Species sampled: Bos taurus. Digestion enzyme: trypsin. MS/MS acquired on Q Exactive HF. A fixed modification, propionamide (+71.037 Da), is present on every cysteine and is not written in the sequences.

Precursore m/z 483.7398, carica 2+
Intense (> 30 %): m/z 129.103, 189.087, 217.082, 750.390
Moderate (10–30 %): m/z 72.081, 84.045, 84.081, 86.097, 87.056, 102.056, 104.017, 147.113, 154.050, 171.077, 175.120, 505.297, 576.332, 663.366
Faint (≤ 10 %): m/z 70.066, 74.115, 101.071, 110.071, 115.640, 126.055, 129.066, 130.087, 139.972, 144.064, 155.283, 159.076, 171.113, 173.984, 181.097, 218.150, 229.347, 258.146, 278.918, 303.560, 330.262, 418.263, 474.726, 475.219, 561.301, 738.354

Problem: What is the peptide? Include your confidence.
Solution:
  SESSASATVK, probability 99%

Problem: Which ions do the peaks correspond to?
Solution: 72.081 imm. V; 84.045 imm. E-H2O; 84.081 imm. K-NH3; 102.056 imm. E; 129.103 y1-H2O; 130.087 y1-NH3; 147.113 y1; 159.076 internal SA; 189.087 a2; 217.082 b2; 418.263 y4; 475.219 p-NH3²⁺; 505.297 y5; 576.332 y6; 663.366 y7; 750.390 y8

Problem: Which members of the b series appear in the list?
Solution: b2.

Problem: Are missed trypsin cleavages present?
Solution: No missed cleavages.

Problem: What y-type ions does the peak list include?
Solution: y1, y4, y5, y6, y7 and y8.

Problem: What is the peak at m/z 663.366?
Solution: m/z 663.366 corresponds to y7, i.e. the last 7 residues (SASATVK), charge 1+.